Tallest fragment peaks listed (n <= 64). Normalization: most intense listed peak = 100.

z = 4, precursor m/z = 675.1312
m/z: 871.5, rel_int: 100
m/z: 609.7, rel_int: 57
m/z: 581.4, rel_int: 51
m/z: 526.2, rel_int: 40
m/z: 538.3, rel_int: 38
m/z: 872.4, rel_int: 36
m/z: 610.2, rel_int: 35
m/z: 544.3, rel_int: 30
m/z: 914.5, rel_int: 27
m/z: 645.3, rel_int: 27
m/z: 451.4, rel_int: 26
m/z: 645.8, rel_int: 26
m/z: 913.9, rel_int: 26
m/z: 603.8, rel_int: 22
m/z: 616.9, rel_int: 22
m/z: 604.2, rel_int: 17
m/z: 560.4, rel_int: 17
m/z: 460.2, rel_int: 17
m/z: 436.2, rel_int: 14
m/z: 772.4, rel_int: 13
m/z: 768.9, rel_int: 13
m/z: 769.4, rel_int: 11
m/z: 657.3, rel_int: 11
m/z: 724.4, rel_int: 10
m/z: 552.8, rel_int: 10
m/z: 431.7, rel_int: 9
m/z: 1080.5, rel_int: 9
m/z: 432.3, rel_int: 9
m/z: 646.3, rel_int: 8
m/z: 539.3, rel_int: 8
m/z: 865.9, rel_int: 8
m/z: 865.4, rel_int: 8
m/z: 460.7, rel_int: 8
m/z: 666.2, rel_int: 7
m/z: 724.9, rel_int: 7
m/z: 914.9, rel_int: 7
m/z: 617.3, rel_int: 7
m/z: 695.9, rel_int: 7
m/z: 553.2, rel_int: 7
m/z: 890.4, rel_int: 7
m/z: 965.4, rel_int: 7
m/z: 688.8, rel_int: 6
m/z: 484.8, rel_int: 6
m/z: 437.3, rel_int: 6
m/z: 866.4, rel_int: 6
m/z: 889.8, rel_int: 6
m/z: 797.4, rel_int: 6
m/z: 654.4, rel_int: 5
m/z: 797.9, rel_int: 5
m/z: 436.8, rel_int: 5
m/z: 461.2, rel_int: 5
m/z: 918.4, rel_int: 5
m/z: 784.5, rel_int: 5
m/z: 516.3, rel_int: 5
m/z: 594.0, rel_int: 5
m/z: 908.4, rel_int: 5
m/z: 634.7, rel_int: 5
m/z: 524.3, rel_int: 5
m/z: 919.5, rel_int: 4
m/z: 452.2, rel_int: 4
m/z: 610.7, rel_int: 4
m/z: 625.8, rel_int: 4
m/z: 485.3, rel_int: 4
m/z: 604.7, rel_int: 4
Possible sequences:
1. [TMTpro]-AALPDVPPIESAAGGGAGPNLSK[TMTpro] (confidence 0.99)
Modifications: a TMTpro tag on the N-terminus and a TMTpro tag on K23 | Elemental formula: C107[13C]14H199N27[15N]4O37 | Precursor mass error: -1.4 ppm | Intensity explained: 49% | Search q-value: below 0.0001 | Source protein: ATP-dependent Clp protease, ATP-binding subunit ClpC (KY5_4488, A0A291QDC0) | Location: 818-840 | Species: Streptomyces formicae | Residues whose order the peaks leave open: A1-L3, P8-E10, S11-A12, G15-A17, P19-L21
Peak labels:
m/z: 871.5, rel_int: 100, annotation: b6
m/z: 609.7, rel_int: 57, annotation: ?
m/z: 581.4, rel_int: 51, annotation: y10^2
m/z: 526.2, rel_int: 40, annotation: ?
m/z: 538.3, rel_int: 38, annotation: y2
m/z: 872.4, rel_int: 36, annotation: b6 13C
m/z: 610.2, rel_int: 35, annotation: ?
m/z: 544.3, rel_int: 30, annotation: ?
m/z: 914.5, rel_int: 27, annotation: y17^2
m/z: 645.3, rel_int: 27, annotation: ?
m/z: 451.4, rel_int: 26, annotation: y1
m/z: 645.8, rel_int: 26, annotation: ?
m/z: 913.9, rel_int: 26, annotation: ?
m/z: 603.8, rel_int: 22, annotation: ?
m/z: 616.9, rel_int: 22, annotation: y11^2
m/z: 604.2, rel_int: 17, annotation: ?
m/z: 560.4, rel_int: 17, annotation: b3
m/z: 460.2, rel_int: 17, annotation: y6^2
m/z: 436.2, rel_int: 14, annotation: b6^2
m/z: 772.4, rel_int: 13, annotation: b5
m/z: 768.9, rel_int: 13, annotation: b13^2
m/z: 769.4, rel_int: 11, annotation: ?
m/z: 657.3, rel_int: 11, annotation: b4
m/z: 724.4, rel_int: 10, annotation: b12-18^2
m/z: 552.8, rel_int: 10, annotation: y9^2
m/z: 431.7, rel_int: 9, annotation: y5^2
m/z: 1080.5, rel_int: 9, annotation: b21^2
m/z: 432.3, rel_int: 9, annotation: ?
m/z: 646.3, rel_int: 8, annotation: ?
m/z: 539.3, rel_int: 8, annotation: y2 13C
m/z: 865.9, rel_int: 8, annotation: ?
m/z: 865.4, rel_int: 8, annotation: y16^2
m/z: 460.7, rel_int: 8, annotation: ?
m/z: 666.2, rel_int: 7, annotation: ?
m/z: 724.9, rel_int: 7, annotation: ?
m/z: 914.9, rel_int: 7, annotation: ?
m/z: 617.3, rel_int: 7, annotation: ?
m/z: 695.9, rel_int: 7, annotation: y13^2
m/z: 553.2, rel_int: 7, annotation: ?
m/z: 890.4, rel_int: 7, annotation: ?
m/z: 965.4, rel_int: 7, annotation: ?
m/z: 688.8, rel_int: 6, annotation: ?
m/z: 484.8, rel_int: 6, annotation: ?
m/z: 437.3, rel_int: 6, annotation: ?
m/z: 866.4, rel_int: 6, annotation: ?
m/z: 889.8, rel_int: 6, annotation: ?
m/z: 797.4, rel_int: 6, annotation: b14^2
m/z: 654.4, rel_int: 5, annotation: ?
m/z: 797.9, rel_int: 5, annotation: ?
m/z: 436.8, rel_int: 5, annotation: ?
m/z: 461.2, rel_int: 5, annotation: ?
m/z: 918.4, rel_int: 5, annotation: b18^2
m/z: 784.5, rel_int: 5, annotation: ?
m/z: 516.3, rel_int: 5, annotation: ?
m/z: 594.0, rel_int: 5, annotation: ?
m/z: 908.4, rel_int: 5, annotation: ?
m/z: 634.7, rel_int: 5, annotation: ?
m/z: 524.3, rel_int: 5, annotation: ?
m/z: 919.5, rel_int: 4, annotation: ?
m/z: 452.2, rel_int: 4, annotation: y1 13C
m/z: 610.7, rel_int: 4, annotation: ?
m/z: 625.8, rel_int: 4, annotation: ?
m/z: 485.3, rel_int: 4, annotation: ?
m/z: 604.7, rel_int: 4, annotation: ?

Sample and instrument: In terms of species, the sample is from Streptomyces formicae. Sample details: material: whole-cell biomass; medium: SFM agar; time: 5 days growth. The sample was digested using trypsin. Acquisition details: instrument Orbitrap Eclipse, fragmentation CID. Fragment masses are of low resolution, good to about 0.5 m/z.